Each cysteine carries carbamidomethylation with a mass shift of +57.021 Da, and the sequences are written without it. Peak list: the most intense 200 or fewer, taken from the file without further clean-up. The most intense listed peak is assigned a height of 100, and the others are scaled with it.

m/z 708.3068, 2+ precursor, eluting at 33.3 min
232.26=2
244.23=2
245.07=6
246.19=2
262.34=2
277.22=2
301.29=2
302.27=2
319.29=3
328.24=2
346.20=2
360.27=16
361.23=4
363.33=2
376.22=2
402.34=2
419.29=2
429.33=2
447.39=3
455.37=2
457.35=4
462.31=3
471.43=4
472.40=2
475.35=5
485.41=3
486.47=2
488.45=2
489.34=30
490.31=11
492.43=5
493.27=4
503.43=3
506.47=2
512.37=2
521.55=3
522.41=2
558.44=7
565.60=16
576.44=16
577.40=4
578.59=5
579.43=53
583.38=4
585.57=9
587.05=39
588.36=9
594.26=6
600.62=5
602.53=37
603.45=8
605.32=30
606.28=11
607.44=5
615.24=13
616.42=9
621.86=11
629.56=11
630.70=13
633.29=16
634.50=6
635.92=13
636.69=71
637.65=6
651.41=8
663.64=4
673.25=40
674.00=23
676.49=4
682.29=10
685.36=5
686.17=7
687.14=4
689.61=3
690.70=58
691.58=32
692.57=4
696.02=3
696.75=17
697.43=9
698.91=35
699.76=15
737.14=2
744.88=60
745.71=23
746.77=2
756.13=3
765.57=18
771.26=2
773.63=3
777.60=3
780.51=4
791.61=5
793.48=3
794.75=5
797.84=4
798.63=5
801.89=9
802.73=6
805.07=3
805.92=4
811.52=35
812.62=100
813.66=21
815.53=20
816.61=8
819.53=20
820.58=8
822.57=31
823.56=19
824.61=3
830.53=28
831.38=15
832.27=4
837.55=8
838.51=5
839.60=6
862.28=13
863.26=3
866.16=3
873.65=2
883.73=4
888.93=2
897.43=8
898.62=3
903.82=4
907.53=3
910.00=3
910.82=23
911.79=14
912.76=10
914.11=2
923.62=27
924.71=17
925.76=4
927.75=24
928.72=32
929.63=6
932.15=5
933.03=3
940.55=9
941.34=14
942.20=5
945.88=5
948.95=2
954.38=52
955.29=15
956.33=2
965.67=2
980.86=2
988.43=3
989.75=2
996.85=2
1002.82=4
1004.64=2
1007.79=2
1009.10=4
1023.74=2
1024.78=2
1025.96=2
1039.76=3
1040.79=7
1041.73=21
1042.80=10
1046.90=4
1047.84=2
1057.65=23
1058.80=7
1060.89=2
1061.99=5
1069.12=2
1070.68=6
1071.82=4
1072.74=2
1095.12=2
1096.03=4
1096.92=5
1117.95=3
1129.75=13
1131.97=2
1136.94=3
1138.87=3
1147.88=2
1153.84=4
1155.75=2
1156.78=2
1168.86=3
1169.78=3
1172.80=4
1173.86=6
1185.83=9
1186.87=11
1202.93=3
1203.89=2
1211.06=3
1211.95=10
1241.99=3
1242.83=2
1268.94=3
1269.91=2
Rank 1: ESEFTGWSETSR (prob. 90%)
Modified residues: none
Molecular formula: C60H86N16O24
Precursor error: -0.7 ppm
Cleavages seen: 8 of 11
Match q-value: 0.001
Source protein: Alanine--tRNA ligase (alaS, P61704)
Precursor neutral mass: 1414.599 Da
Order not shown by the fragments: E1-E3, S11-R12
Peak labels: y2 (262.34) | b3-H2O (328.24) | y3 (363.33) | y4 (492.43) | b5-H2O (576.44) | b5-H2O 13C (577.40) | y5 (579.43) | b6-H2O (633.29) | b6 (651.41) | prec-H2O 2+ (698.91) | y6 (765.57) | b7-H2O (819.53) | b7-H2O 13C (820.58) | y7 (822.57) | y7 13C (823.56) | b7 (837.55) | b7 13C (838.51) | y8 (923.62) | y8 13C (924.71) | y9 (1070.68) | y9 13C (1071.82)

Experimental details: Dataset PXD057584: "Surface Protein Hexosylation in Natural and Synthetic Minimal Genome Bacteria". The study's record names Mycoplasmoides genitalium G37 and Mycoplasma mycoides subsp. capri str. GM12. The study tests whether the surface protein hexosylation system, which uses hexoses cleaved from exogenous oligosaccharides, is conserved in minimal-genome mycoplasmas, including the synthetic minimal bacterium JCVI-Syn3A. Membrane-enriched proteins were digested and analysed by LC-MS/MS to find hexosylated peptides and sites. Recorded for this sample: strain: JCVI-Syn3A; material: membrane-enriched cell fraction; genotype: synthetic minimal genome; medium: SP4 medium with 3 mg/mL maltose; time: stationary phase; extract: trypsin/Lys-C digest, C18 cleanup. Proteins were subjected to digestion with trypsin. Mass spectrometer: LTQ Orbitrap Velos Pro. Expect fragment mass errors of up to 0.5 m/z.